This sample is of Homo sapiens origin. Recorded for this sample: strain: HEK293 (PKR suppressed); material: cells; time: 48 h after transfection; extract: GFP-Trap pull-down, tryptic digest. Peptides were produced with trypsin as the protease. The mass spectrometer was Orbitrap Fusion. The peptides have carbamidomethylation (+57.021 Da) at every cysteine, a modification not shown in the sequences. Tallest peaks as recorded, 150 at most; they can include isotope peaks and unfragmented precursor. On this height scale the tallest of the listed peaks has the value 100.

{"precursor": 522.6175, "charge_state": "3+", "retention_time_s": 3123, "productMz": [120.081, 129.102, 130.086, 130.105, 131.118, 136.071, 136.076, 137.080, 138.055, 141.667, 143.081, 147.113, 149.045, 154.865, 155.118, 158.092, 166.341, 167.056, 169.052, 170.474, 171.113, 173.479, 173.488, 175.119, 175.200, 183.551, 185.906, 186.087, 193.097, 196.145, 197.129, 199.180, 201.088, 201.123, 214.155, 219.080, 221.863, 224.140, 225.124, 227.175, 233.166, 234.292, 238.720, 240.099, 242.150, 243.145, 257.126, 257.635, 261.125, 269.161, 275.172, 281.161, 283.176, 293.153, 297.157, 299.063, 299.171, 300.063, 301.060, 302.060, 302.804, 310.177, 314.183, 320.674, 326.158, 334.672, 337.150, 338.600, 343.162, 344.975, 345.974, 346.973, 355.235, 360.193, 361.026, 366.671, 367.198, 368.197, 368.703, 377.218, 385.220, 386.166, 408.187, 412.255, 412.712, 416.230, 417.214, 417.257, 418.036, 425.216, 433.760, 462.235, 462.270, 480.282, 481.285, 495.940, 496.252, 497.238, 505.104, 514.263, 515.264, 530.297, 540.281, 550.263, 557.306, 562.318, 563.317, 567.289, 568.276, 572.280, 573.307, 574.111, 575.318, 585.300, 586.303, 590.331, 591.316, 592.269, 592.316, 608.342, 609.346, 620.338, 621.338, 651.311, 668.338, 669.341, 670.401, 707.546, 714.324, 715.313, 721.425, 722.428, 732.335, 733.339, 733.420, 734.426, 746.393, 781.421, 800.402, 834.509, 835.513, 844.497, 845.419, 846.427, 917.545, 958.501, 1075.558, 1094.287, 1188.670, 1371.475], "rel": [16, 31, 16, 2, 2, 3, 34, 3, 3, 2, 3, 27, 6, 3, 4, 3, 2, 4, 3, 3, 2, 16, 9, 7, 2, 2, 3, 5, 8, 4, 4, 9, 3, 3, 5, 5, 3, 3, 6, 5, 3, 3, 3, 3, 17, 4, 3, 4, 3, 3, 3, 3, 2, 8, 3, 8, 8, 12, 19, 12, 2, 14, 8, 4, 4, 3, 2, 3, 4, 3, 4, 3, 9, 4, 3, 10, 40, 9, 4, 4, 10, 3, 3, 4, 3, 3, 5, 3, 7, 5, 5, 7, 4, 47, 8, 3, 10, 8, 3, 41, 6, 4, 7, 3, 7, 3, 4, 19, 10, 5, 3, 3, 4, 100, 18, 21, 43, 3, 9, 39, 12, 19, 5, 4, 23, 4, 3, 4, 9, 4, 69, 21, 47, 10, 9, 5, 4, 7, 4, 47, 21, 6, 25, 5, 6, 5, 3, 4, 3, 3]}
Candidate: KNAAEAM(+15.99)LLQLGYK [very strong, 99%]
Chemical formula: C69H116N18O21S | Monoisotopic mass: 1564.8283 Da | Error: +1.5 ppm | Matched intensity: 70% | Bonds covered: 12 of 13 | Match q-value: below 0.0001 | Protein's organism: Homo sapiens | Residues the ladder does not order: K1-N2
Assigned peaks:
  129.102 y1-H2O
  130.086 y1-NH3
  130.105 y1-H2O M+1
  136.076 imm(Y)
  137.080 imm(Y) M+1
  143.081 internal AA
  147.113 y1
  158.092 internal NA-CO
  171.113 internal LG
  186.087 internal NA
  199.180 internal LL-CO
  201.088 internal AE
  214.155 internal LQ-CO
  219.080 internal AM(+15.99)
  227.175 internal LL
  242.150 internal LQ
  243.145 b2
  257.126 internal NAA
  257.635 b5 2+
  261.125 internal M(+15.99)L
  293.153 b6 2+
  297.157 b3-NH3
  299.171 internal QLG
  310.177 y2
  314.183 b3
  343.162 internal AAEA
  355.235 internal LLQ
  366.671 b7 2+
  367.198 y3
  368.197 b4-NH3
  385.220 b4
  386.166 internal NAAE
  412.255 internal LQLG
  462.235 internal QLGY
  462.270 y4-H2O
  480.282 y4
  481.285 y4 M+1
  496.252 b5-H2O
  497.238 b5-NH3
  514.263 b5
  515.264 b5 M+1
  557.306 a6
  567.289 b6-H2O
  568.276 b6-NH3
  585.300 b6
  586.303 b6 M+1
  591.316 y10 2+
  608.342 y5
  609.346 y5 M+1
  668.338 b7-CH4SO
  669.341 b7-CH4SO M+1
  714.324 b7-H2O
  715.313 b7-NH3
  721.425 y6
  722.428 y6 M+1
  732.335 b7
  733.339 b7 M+1
  781.421 b8-CH4SO
  834.509 y7
  835.513 y7 M+1
  845.419 b8
  846.427 b8 M+1
  917.545 y8-CH4SO
  958.501 b9
  1188.670 y11-CH4SO